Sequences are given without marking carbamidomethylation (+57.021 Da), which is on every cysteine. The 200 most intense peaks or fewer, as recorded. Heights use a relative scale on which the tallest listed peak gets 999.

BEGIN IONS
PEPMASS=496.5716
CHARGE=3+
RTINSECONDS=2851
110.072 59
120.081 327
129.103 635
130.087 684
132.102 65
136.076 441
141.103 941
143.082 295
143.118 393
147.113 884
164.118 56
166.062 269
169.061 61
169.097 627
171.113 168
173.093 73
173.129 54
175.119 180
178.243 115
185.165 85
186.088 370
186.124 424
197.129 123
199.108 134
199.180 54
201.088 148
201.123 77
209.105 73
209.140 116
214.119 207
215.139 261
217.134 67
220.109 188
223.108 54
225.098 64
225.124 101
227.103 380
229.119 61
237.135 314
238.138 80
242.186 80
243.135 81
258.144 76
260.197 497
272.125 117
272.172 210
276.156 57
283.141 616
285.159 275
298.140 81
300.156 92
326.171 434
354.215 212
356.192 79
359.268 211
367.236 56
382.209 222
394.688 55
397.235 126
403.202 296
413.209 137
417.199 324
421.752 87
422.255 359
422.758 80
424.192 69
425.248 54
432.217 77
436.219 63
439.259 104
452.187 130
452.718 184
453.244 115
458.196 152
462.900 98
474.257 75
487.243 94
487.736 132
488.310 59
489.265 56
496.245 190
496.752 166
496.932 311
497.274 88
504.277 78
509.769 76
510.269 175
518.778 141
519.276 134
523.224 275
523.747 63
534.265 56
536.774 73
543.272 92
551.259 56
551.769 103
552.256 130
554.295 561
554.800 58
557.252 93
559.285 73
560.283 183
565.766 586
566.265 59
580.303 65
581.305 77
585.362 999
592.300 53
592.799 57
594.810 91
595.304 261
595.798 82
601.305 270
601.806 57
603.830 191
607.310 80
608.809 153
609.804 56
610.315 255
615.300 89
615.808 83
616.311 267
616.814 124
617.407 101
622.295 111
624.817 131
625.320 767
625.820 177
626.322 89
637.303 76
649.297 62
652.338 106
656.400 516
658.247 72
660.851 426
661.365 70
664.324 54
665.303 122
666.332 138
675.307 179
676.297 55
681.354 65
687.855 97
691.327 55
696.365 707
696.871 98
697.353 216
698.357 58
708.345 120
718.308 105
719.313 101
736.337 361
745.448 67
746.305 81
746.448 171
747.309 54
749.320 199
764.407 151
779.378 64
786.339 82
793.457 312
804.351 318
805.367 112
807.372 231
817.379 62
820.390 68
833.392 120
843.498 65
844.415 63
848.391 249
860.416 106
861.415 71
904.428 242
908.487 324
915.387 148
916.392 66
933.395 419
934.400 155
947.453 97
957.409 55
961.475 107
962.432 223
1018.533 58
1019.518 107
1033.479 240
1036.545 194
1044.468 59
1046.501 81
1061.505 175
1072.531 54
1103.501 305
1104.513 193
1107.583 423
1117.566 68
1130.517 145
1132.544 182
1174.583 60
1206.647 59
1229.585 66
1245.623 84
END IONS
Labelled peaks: 110.072 [immonium H], 120.081 [immonium F], 129.103 [y1-H2O], 130.087 [y1-NH3], 143.082 [b2], 147.113 [y1], 258.144 [y2-H2O], 272.125 [b3], 276.156 [y2], 413.209 [y3], 458.196 [y7-H2O 2+], 523.747 [y8 2+], 552.256 [y9 2+], 560.283 [y4], 675.307 [y5], 786.339 [y6-H2O], 804.351 [y6], 915.387 [y7-H2O], 916.392 [y7-H2O iso1], 933.395 [y7], 934.400 [y7 iso1], 1103.501 [y9], 1104.513 [y9 iso1]
ID: AAELGLEEDFHEK - 99%
Formula: C65H98N16O24 | Matched intensity: 16% | Stretches of unproven order: none

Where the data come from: The sample under study is from Moorella thermoacetica ATCC 39073. Conditions of this sample: strain: ATCC 39073. Digestion of the proteins employed trypsin. MS/MS on Orbitrap Fusion Lumos, fragmentation by HCD.